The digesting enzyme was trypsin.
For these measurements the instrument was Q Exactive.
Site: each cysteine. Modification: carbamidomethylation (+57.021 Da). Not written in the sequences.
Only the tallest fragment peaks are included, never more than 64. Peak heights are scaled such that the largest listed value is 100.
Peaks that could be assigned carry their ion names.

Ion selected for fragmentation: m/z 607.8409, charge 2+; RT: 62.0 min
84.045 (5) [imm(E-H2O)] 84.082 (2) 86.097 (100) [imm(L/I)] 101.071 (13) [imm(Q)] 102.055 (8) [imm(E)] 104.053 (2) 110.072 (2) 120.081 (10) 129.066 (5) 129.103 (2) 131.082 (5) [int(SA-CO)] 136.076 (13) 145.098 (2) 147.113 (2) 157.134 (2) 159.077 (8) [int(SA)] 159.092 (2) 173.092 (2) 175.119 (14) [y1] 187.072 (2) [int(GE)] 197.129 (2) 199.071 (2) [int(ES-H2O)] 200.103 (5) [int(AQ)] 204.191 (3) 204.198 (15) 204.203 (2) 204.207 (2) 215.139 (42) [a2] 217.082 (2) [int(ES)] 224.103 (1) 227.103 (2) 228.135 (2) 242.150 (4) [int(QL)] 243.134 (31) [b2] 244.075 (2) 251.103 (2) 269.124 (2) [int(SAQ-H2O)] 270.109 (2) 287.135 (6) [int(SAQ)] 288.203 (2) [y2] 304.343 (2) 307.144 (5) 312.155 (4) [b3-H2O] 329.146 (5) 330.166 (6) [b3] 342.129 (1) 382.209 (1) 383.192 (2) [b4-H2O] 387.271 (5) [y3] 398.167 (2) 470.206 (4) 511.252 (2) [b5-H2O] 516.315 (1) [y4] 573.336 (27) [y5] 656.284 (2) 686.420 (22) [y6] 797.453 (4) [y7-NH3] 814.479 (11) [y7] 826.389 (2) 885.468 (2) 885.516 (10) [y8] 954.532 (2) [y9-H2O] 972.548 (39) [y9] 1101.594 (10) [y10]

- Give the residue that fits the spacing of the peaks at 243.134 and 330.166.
  The residue matching the gap of 87.032 is serine (S), residue mass 87.032.

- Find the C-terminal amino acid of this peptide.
  Arginine [R].

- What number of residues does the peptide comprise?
  It contains 11 residues.

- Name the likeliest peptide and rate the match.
  1. IESAQLGEVLR (prob. 99%)

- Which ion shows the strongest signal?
  m/z 86.097 is due to imm(L/I), that is, the immonium ion of leucine or isoleucine.

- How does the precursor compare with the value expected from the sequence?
  The theoretical m/z is 607.8406, which gives an error of +0.5 ppm.